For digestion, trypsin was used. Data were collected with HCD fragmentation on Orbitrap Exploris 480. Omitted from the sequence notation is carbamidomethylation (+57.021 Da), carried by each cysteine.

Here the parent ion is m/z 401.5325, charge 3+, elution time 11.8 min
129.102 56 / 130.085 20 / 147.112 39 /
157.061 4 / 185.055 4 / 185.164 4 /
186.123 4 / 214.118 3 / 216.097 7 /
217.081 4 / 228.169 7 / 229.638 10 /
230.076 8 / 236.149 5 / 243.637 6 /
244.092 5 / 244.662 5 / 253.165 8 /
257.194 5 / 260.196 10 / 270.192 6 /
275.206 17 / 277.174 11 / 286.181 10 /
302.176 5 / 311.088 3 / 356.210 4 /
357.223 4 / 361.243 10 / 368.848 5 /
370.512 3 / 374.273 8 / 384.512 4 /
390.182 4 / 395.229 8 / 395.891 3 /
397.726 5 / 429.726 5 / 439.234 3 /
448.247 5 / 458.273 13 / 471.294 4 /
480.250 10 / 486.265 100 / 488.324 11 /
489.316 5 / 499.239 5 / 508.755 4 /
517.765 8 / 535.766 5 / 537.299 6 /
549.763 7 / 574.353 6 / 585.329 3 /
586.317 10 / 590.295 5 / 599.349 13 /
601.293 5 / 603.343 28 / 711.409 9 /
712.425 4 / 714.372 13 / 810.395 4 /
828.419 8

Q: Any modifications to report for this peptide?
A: Yes, it carries oxidation on M4.

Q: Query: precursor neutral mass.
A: Neutral mass: 1201.576 Da; formula: (m/z − 1.00728) × 3.

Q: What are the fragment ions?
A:
* 147.112 = y1
* 260.196 = y2
* 361.243 = y3
* 574.353 = y5
* 711.409 = y6
* 356.210 = y6++
* 429.726 = y7++
* 480.250 = y8++
* 244.092 = b2
* 129.102 = y1-H2O
* 130.085 = y1-NH3
* 397.726 = y7-CH4SO++
* 535.766 = y9-H2O++
* 216.097 = a2

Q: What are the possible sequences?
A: NETM[+15.9949]HNVTLK
Match probability: 99%

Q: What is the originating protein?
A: A-to-I RNA editing regulator adr-1 (adr-1, Q9U3D6), residues 369 to 378.

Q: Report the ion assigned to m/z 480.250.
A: The peak at m/z 480.250 is y8++: the last 8 residues (TMHNVTLK), charge 2+.

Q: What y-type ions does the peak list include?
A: y1, y2, y3, y5, y6, y7 and y8.

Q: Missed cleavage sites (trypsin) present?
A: Missed cleavages: none.